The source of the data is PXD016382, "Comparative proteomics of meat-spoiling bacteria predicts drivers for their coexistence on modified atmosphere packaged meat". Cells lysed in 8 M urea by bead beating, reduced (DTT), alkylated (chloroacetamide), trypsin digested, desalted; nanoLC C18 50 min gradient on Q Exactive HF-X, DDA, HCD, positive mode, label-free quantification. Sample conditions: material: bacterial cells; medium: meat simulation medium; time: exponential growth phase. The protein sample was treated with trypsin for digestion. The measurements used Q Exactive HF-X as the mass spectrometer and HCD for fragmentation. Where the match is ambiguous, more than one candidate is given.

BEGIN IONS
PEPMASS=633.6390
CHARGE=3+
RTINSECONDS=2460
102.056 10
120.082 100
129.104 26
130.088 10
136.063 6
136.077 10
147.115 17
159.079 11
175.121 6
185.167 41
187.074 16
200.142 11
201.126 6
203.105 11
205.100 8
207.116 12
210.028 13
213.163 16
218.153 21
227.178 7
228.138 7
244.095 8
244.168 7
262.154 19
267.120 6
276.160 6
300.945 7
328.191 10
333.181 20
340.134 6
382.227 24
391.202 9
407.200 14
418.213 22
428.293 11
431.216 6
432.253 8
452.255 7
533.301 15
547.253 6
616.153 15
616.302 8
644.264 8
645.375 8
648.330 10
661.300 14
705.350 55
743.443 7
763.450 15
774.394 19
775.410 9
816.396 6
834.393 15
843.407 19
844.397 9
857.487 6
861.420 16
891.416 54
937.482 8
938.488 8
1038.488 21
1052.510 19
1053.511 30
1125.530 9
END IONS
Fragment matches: y1 (147.115) | y2 (218.153) | y3 (333.181) | y4 (432.253) | y5 (533.301) | y6 (648.330) | y7 (705.350) | y8 (834.393) | y9 (891.416) | y10 (1038.488) | y11 (1125.530) | b2 (200.142) | b3 (418.213) | b4 (547.253) | b5 (661.300) | b6 (774.394) | b7 (861.420) | b7 2+ (431.216) | y1-H2O (129.104) | y1-NH3 (130.088) | y2-NH3 (201.126) | b7-H2O (843.407) | b7-NH3 (844.397) | internal-GE-CO (159.079) | internal-GE (187.074) | internal-FG (205.100) | internal-NL (228.138) | internal-EN (244.095) | Imm-E (102.056) | Imm-F (120.082)
Proposed sequence: KAW(diox)ENLSFGEGDTVDAK 85%
PTMs: dioxidation on W3
Molecular formula: C82H123N21O31
Calculated mass: 1897.8694 Da
Error: +13.6 ppm
Bonds covered: 15 of 16
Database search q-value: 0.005
Species: Leuconostoc gelidum
Precursor neutral mass: 1897.895 Da